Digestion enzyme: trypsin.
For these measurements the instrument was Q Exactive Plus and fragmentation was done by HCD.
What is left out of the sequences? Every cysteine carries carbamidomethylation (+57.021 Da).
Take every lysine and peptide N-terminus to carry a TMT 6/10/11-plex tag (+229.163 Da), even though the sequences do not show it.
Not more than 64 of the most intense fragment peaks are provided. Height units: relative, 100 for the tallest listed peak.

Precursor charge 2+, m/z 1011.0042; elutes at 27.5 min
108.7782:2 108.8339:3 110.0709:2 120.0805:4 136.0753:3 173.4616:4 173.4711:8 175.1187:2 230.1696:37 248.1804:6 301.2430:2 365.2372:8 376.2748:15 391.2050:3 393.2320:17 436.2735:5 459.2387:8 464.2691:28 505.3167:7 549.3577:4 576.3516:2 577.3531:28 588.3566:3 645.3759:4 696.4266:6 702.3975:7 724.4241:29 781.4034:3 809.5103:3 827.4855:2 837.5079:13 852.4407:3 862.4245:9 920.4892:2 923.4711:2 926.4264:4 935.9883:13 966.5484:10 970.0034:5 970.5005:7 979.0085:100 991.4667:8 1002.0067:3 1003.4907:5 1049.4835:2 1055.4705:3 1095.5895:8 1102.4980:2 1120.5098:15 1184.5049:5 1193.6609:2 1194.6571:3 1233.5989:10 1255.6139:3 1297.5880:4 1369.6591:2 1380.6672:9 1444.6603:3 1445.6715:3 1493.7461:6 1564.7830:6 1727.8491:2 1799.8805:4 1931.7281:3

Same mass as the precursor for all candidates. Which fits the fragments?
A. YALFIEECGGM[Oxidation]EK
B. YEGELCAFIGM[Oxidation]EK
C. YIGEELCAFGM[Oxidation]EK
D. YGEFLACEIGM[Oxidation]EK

Answer: A
Matched b and y ions stand at 16 for A, 4 for B, 4 for C and 4 for D.

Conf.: near certain
Peak labels: imm. F = 120.0805, imm. Y = 136.0753, intact tag = 230.1696, a1 = 365.2372, y1 = 376.2748, b1 = 393.2320, a2 = 436.2735, b2 = 464.2691, y2 = 505.3167, a3 = 549.3577, b3 = 577.3531, y3-CH4SO = 588.3566, y4-CH4SO = 645.3759, a4 = 696.4266, y5-CH4SO = 702.3975, b4 = 724.4241, a5 = 809.5103, b5 = 837.5079, y6-CH4SO = 862.4245, y6 = 926.4264, b6 = 966.5484, precursor-CH4SO++ = 979.0085, y7-CH4SO = 991.4667, precursor-H2O++ = 1002.0067, y7 = 1055.4705, b7 = 1095.5895, y8-CH4SO = 1120.5098, y8 = 1184.5049, y9-CH4SO = 1233.5989, b8 = 1255.6139, y9 = 1297.5880, b10 = 1369.6591, y10-CH4SO = 1380.6672, y10 = 1444.6603, y10 iso1 = 1445.6715, y11-CH4SO = 1493.7461, y12-CH4SO = 1564.7830